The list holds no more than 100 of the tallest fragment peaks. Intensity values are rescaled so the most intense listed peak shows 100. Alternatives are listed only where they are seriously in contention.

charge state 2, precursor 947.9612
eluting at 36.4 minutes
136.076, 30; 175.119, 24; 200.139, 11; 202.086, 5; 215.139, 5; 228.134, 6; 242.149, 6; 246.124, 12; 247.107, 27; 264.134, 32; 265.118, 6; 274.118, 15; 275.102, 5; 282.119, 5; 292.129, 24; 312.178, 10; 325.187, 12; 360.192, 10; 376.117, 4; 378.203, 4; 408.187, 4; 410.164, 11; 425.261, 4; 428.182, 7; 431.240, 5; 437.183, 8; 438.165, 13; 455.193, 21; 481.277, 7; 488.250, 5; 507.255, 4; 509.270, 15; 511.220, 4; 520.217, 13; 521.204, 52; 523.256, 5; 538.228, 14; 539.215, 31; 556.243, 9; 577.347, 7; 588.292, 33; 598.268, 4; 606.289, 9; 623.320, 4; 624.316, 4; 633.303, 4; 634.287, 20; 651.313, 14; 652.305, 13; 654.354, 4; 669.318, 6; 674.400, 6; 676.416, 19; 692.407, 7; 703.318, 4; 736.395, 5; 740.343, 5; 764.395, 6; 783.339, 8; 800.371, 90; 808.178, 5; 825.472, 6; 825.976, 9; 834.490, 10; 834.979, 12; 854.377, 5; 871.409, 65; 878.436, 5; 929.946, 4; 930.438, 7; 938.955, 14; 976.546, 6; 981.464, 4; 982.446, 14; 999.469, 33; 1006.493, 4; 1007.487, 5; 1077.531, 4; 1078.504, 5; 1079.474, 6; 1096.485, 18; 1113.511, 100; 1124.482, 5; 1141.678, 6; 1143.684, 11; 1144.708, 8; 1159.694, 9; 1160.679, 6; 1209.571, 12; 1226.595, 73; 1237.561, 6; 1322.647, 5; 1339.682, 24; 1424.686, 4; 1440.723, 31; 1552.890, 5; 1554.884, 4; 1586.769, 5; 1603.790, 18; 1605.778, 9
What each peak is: y1 175.119; y2 312.178; y3 425.261; y4 588.292; y5 703.318; y6 800.371; y7 871.409; y8 999.469; y9 1113.511; y10 1226.595; y11 1339.682; y12 1440.723; y13 1603.790; b2 292.129; b3 455.193; b4 556.243; b5 669.318; y6-17 783.339; y7-17 854.377; y8-18 981.464; y8-17 982.446; y9-17 1096.485; y10-17 1209.571; y11-17 1322.647; y13-17 1586.769; b2-18 274.118; b2-17 275.102; b3-18 437.183; b3-17 438.165; b4-18 538.228; b4-17 539.215; b5-18 651.313; b6-18 764.395; b7-18 878.436; b8-18 1006.493; b8-17 1007.487; b9-18 1077.531; a2 264.134; precursor-18^2+ 938.955; internal LN-28 200.139; internal TL 215.139; internal LN 228.134; internal YT-18 247.107; internal YT 265.118; internal YTL-18 360.192; internal PDM[Dioxidation] 376.117; internal YTL 378.203; internal YYT 428.182; imm Y 136.076
Likeliest peptide: QYYTLLNQAPDM[Dioxidation]LHR (90%)
Calculated monoisotopic mass: 1893.9043 Da; Precursor mass error: +1.9 ppm; Share of listed intensity explained: 69%; From protein: Ras GTPase-activating protein-binding protein 1 (G3BP1, Q13283); Position in protein: 18-32; Precursor neutral mass: 1893.908 Da; Stretches of unproven order: Q1-Y2

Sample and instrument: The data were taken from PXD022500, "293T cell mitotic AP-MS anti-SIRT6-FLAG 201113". The biological source of the sample is Homo sapiens. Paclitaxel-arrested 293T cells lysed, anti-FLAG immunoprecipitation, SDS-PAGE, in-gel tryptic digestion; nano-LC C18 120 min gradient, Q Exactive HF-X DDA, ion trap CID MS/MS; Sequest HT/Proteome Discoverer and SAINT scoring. Sample conditions: strain: HEK293T; material: cells; treatment: paclitaxel (mitotic arrest); time: mitosis; medium: DMEM with 10% fetal bovine serum; extract: anti-FLAG immunoprecipitation, in-gel digest. The protease here was trypsin. Frag. method: HCD.